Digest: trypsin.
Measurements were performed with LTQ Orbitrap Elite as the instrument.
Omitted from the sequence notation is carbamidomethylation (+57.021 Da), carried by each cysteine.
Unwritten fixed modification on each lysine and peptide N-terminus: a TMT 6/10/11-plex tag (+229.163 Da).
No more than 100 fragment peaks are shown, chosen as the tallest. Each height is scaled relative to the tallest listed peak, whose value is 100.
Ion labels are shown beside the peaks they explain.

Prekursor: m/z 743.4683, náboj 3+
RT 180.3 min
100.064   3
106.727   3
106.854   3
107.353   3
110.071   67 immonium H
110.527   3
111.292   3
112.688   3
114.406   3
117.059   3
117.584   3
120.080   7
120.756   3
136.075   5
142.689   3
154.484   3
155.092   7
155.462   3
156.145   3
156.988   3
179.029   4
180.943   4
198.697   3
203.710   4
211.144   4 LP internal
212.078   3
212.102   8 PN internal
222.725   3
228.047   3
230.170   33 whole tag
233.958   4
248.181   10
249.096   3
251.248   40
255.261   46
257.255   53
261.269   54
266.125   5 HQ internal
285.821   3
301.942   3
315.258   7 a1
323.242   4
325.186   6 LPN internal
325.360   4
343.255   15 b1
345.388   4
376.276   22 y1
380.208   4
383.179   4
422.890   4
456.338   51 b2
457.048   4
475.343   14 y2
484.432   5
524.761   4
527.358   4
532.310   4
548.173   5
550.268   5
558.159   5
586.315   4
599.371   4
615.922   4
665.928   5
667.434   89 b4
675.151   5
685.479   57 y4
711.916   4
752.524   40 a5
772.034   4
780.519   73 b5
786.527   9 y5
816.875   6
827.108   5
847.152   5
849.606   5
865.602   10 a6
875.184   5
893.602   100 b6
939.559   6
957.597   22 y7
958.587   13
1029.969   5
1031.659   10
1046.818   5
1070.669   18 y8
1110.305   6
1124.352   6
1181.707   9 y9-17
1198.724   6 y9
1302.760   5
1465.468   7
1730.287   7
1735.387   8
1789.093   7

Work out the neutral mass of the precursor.
2227.383 Da = 3 × (m/z − 1.00728).

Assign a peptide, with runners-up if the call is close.
ILPNILHQIGNTPLVK, 99%